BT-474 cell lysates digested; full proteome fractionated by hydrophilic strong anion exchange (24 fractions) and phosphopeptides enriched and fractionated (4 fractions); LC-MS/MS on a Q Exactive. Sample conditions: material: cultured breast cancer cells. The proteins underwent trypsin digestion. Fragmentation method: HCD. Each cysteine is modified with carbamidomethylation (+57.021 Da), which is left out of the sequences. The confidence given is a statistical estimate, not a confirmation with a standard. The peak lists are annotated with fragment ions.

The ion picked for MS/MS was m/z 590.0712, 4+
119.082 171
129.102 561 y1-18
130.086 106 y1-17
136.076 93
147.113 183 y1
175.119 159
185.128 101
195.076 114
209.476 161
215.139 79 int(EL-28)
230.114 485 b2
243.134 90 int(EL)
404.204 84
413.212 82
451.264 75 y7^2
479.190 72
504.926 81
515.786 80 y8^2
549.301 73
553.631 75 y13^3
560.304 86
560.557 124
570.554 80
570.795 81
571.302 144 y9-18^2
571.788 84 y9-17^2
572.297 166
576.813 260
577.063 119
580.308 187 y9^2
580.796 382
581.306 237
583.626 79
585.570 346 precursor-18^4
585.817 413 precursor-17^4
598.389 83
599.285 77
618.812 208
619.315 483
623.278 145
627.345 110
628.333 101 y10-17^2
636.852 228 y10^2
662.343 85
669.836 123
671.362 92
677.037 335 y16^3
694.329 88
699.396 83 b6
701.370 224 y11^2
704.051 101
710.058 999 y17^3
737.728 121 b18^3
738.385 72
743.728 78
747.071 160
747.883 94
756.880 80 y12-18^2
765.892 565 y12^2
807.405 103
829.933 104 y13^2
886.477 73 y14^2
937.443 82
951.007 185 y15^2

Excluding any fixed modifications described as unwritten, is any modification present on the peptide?
No modification to report.

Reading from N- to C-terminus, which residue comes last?
Lysine (K).

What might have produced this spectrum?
{"TQVKELKEEIEEKNRENLK": 0.99}

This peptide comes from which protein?
Rho-associated protein kinase 1 (ROCK1, Q13464), residues 858 to 876.